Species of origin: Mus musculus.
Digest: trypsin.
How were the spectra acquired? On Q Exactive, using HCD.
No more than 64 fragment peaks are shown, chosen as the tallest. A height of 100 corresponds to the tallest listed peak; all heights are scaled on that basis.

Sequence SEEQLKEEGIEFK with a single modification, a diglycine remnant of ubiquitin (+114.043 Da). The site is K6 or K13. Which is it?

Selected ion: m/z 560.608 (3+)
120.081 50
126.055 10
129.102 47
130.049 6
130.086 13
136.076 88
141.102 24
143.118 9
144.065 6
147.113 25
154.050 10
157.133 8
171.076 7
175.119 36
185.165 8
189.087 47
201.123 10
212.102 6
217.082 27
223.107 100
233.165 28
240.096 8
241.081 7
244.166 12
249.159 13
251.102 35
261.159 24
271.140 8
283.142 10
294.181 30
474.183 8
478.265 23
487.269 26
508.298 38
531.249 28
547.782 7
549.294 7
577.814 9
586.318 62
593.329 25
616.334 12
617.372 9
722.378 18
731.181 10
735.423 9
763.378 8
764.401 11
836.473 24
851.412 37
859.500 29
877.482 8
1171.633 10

Modification at K6 explains y2 at 294.181, y5 at 593.329 and y7 at 851.412; modification at K13 does not. The residue carrying it is K6: SEEQLK[+114.0429]EEGIEFK.

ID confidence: 99%
Fragment annotation: 120.081 is immonium F, 129.102 is y1-H2O, 130.086 is y1-NH3, 147.113 is y1, 189.087 is a2, 217.082 is b2, 294.181 is y2, 474.183 is b4, 593.329 is y5, 722.378 is y6, 851.412 is y7